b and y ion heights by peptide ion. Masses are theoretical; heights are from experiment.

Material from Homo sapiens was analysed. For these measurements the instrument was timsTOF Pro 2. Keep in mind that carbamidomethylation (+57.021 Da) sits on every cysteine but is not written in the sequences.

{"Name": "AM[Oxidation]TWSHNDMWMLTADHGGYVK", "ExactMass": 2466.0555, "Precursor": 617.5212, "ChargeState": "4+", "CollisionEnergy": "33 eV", "peak_mz": [246.181, 474.233, 523.287, 530.775, 596.295, 638.747, 660.346, 689.335, 775.373, 846.410, 947.458, 959.368, 981.435, 1060.542, 1090.408], "rel": [0.789, 0.663, 0.253, 0.958, 0.502, 0.511, 1.000, 0.477, 0.696, 0.451, 0.097, 0.422, 0.654, 0.224, 0.359], "ion": ["y2", "y9++", "y5", "y10++", "y11++", "b10++", "y6", "y12++", "y7", "y8", "y9", "b8", "y17++", "y10", "b9"]}

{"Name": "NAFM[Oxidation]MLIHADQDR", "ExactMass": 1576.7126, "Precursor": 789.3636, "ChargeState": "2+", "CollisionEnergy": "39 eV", "peak_mz": [418.204, 480.191, 533.231, 724.316, 741.327, 854.411, 1045.496, 1098.536, 1245.571], "rel": [0.573, 0.641, 0.483, 1.000, 0.567, 0.904, 0.118, 0.264, 0.348], "ion": ["y3", "b4", "y4", "b6", "y6", "y7", "b9", "y9", "y10"]}

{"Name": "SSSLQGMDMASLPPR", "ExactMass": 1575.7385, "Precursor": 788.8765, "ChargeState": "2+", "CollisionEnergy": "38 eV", "peak_mz": [262.103, 272.172, 369.224, 375.187, 482.309, 503.246, 560.267, 569.341, 640.378, 691.308, 771.418, 806.335, 886.445, 1008.412, 1017.486, 1074.507, 1202.566, 1208.529], "rel": [0.523, 0.374, 1.000, 0.552, 0.614, 0.436, 0.382, 0.444, 0.353, 0.390, 0.486, 0.817, 0.328, 0.444, 0.386, 0.353, 0.353, 0.398], "ion": ["b3", "y2", "y3", "b4", "y4", "b5", "b6", "y5", "y6", "b7", "y7", "b8", "y8", "b10", "y9", "y10", "y11", "b12"]}

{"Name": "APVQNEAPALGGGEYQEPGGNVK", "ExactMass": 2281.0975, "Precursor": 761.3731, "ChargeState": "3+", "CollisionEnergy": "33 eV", "peak_mz": [360.224, 396.224, 474.267, 710.347, 878.437, 991.484, 991.521, 1162.585, 1177.548, 1291.628], "rel": [0.723, 0.899, 0.906, 1.000, 0.698, 0.622, 0.604, 0.591, 0.390, 0.572], "ion": ["y3", "b4", "y5", "b7", "b9", "y9", "b10", "b13", "y11", "b14"]}

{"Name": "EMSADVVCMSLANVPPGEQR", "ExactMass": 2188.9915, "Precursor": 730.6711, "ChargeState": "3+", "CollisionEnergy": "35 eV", "peak_mz": [348.122, 419.159, 586.294, 633.255, 683.347, 782.416, 886.427, 896.458, 967.496, 1167.612], "rel": [0.678, 0.870, 0.339, 0.723, 1.000, 0.469, 0.294, 0.378, 0.232, 0.559], "ion": ["b3", "b4", "y5", "b6", "y6", "y7", "y16++", "y8", "y9", "y11"]}

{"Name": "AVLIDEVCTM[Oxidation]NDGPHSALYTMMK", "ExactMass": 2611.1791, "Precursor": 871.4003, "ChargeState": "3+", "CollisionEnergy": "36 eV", "peak_mz": [284.197, 641.350, 740.419, 856.876, 936.891, 986.425, 1108.460, 1165.002, 1221.544], "rel": [0.771, 1.000, 0.293, 0.793, 0.338, 0.473, 0.640, 0.406, 0.414], "ion": ["b3", "b6", "b7", "y15++", "y16++", "y17++", "y19++", "y20++", "y21++"]}